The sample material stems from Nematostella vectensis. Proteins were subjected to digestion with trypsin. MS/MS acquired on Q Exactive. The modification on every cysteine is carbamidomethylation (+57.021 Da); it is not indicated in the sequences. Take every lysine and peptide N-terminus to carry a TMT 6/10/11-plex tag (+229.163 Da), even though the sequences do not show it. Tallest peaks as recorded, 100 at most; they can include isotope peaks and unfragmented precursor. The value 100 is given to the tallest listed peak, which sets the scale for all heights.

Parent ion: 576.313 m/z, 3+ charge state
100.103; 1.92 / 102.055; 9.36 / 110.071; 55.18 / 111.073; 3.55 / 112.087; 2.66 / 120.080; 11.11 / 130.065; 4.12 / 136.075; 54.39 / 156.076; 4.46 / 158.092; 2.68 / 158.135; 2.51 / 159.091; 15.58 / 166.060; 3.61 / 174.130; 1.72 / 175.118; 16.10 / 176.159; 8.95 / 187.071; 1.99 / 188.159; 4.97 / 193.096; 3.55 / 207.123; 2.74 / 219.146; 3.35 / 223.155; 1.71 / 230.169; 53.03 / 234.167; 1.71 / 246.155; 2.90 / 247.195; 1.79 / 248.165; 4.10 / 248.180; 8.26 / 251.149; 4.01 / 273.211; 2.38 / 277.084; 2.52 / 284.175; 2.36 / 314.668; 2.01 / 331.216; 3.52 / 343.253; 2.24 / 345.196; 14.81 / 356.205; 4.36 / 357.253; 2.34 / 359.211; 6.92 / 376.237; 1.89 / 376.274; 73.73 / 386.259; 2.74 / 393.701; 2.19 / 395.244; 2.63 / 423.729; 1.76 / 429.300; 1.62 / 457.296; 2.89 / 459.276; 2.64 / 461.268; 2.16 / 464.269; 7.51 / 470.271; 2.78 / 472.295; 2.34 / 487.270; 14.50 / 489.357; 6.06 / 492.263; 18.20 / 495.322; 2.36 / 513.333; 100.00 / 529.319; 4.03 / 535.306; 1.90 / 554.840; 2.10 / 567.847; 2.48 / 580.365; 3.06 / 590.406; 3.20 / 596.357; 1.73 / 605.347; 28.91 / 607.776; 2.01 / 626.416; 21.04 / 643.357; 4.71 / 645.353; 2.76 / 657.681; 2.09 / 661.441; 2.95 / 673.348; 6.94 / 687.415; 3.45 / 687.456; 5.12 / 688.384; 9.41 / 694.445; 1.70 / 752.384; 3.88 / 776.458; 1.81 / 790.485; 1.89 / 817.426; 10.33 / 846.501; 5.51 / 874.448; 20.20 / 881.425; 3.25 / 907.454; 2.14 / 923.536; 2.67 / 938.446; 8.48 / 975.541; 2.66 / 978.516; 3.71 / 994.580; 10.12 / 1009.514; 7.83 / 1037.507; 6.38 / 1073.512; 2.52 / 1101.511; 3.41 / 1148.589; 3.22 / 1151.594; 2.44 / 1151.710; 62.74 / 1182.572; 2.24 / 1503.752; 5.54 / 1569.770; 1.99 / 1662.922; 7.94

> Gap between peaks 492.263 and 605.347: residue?
Gap 113.084: leucine or isoleucine (L/I), residue mass 113.084.

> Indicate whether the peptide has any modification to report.
Yes, the peptide carries oxidation on M4.

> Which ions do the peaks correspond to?
102.06 imm. E | 110.07 imm. H | 111.07 imm. H iso1 | 120.08 imm. F | 136.08 imm. Y | 187.07 internal-EG | 223.16 internal-LH-CO | 230.17 tag ion | 251.15 internal-LH | 277.08 internal-M(ox)E | 345.20 b1 | 376.27 y1 | 395.24 y4++ | 464.27 a2 | 492.26 b2 | 495.32 y2-H2O | 513.33 y2 | 605.35 b3 | 626.42 y3 | 688.38 b4-CH4SO | 752.38 b4 | 817.43 b5-CH4SO | 846.50 y5 | 874.45 b6-CH4SO | 881.43 b5 | 938.45 b6 | 975.54 y6 | 1037.51 b7-CH4SO | 1073.51 a7 | 1101.51 b7

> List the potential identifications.
* DFLM(ox)EGYLHK	0.99

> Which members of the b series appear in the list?
b1, b2, b3, b4, b5, b6 and b7.

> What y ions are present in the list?
y1, y2, y3, y4, y5 and y6.